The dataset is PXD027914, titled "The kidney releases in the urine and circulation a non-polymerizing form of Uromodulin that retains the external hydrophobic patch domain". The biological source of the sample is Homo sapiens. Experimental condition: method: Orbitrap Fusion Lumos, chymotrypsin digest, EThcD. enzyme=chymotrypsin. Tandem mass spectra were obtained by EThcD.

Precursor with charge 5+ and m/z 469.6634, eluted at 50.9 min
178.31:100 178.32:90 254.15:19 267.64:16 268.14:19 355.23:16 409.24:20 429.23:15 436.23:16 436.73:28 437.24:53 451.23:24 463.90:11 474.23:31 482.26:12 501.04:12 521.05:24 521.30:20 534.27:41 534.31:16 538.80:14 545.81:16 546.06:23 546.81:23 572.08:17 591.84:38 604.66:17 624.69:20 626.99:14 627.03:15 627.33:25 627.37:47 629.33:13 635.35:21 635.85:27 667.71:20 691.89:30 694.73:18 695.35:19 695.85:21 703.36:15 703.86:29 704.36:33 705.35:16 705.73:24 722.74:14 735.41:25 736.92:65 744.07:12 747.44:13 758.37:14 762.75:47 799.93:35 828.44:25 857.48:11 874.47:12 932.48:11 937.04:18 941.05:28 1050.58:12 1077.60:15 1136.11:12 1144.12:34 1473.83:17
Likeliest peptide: VDNQRSRLPVSLSEGRLRVY
Assignment confidence: high, 90%
Modifications: none
Molecular formula: C100H170N34O31
Theoretical neutral mass: 2343.2771 Da
Backbone bonds with an ion: 9 of 19
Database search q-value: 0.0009
Source protein: IgGFc-binding protein (FCGBP, Q9Y6R7)
Location: 552-571
Neutral mass: 2343.281 Da
Residues the ladder does not order: V1-Q4, R5-R7, L8-V10, L17-Y20
Ions assigned: 546.81 (y(9)^2+), 534.31 (z(4)), 747.44 (z(6) +GR), 482.26 (z(8)^2+ +SE), 538.80 (z(9)^2+ +L), 736.92 (z(13)^2+), 624.69 (z(16)^3+ +RSR), 474.23 (c(4)), 437.24 (c(7)^2+ +RSR), 591.84 (c(10)^2+ +LPV), 635.35 (c(11)^2+ +S), 691.89 (c(12)^2+ +L), 735.41 (c(13)^2+ +S), 799.93 (c(14)^2+ +E), 828.44 (c(15)^2+ +G), 604.66 (c(16)^3+ +R), 857.48 (y(15)-H2O^2+), 1077.60 (z(9)+H), 1473.83 (z(13)+H), 635.85 (c(11)^2+ M+1)